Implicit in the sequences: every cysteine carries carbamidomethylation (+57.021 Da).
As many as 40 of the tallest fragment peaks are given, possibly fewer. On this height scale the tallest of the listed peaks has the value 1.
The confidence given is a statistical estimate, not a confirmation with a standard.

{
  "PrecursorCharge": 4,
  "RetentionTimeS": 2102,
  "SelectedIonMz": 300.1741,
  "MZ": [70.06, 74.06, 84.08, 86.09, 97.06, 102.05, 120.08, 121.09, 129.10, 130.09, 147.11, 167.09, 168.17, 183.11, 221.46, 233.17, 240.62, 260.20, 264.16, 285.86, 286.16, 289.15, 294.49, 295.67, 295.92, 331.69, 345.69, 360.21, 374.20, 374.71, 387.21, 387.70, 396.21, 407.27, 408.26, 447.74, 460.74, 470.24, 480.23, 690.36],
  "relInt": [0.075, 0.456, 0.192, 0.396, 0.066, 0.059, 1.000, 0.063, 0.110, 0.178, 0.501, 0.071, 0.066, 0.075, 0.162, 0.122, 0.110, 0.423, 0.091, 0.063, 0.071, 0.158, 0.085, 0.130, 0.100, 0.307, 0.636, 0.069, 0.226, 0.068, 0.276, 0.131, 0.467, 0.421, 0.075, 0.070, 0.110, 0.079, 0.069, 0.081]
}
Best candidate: GHERPLTFLK (firm)
Theoretical neutral mass: 1196.6666 Da; Explained intensity: 78%; Cleavages seen: 6 of 9; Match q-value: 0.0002; Protein match: Eukaryotic translation initiation factor 3 subunit I (L484_004610, W9SJS4); Neutral mass: 1196.667 Da
Ions assigned: imm(F) 120.08, b6^2+ 345.69, y1 147.11, b7^2+ 396.21, y1^2+ 74.06, y2 260.20, y3 407.27, imm(L/I) 86.09, b7-18^2+ 387.21, imm(K-17) 84.08, y1-17 130.09, b5^2+ 289.15, b7-17^2+ 387.70, precursor-18^4+ 295.67, b8-18^2+ 460.74, y1-18 129.10, b4^2+ 240.62, precursor-17^4+ 295.92, b6 690.36, imm(P) 70.06, a2 167.09, b4 480.23, imm(F) M+1 121.09

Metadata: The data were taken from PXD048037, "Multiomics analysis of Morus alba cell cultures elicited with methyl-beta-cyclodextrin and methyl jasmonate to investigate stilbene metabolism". Species of origin: Morus alba. Recorded for this sample: material: suspension culture cells; extract: total protein, phenol extraction, tryptic digest. Digestion: trypsin. The measurements used 6550 iFunnel Q-TOF LC/MS as the mass spectrometer and CID for fragmentation.